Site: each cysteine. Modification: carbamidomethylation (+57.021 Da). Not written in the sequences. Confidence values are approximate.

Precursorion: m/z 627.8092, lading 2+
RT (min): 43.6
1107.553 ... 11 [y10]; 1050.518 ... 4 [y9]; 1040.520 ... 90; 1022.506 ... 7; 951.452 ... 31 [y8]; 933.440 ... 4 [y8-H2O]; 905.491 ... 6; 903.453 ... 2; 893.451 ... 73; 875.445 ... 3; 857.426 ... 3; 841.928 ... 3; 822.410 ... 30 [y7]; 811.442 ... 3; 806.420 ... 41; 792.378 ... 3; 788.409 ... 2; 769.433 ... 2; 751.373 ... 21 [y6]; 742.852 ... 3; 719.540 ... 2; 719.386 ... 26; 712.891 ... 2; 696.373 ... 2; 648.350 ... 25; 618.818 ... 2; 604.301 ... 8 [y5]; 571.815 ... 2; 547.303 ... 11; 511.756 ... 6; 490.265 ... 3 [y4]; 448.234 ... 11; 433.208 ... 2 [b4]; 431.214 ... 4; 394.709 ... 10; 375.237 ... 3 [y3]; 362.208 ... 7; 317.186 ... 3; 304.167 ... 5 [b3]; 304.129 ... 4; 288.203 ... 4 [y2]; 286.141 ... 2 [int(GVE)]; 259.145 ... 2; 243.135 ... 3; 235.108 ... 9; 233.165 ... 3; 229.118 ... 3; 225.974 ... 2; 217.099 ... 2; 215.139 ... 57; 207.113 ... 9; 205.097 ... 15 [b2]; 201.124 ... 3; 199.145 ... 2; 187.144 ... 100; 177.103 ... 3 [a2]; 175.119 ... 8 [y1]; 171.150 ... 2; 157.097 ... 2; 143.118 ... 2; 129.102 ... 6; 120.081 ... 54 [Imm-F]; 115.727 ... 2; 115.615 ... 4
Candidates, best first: {"FGVEAFNDSLR": "99%"}
Modifications: none
Chemical formula: C56H83N15O18
Error: -0.2 ppm
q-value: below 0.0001
Taxon: Scophthalmus maximus
Neutral mass: 1253.604 Da
Apparently also in the isolation window: TLFSSATVCLR/2 at m/z 627.83, with 215.139 b2; 362.208 b3; 448.234 y3; 547.303 y4; 648.350 y5; 719.386 y6; 806.420 y7; 893.451 y8; 1040.520 y9

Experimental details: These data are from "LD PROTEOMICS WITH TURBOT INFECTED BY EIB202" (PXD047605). Sample: Scophthalmus maximus. Recorded for this sample: material: liver lipid droplets; time: 48 hours post-injection; treatment: PBS injection (control). Peptides were produced with trypsin as the protease. The spectra come from Q Exactive HF, and fragmentation was by HCD.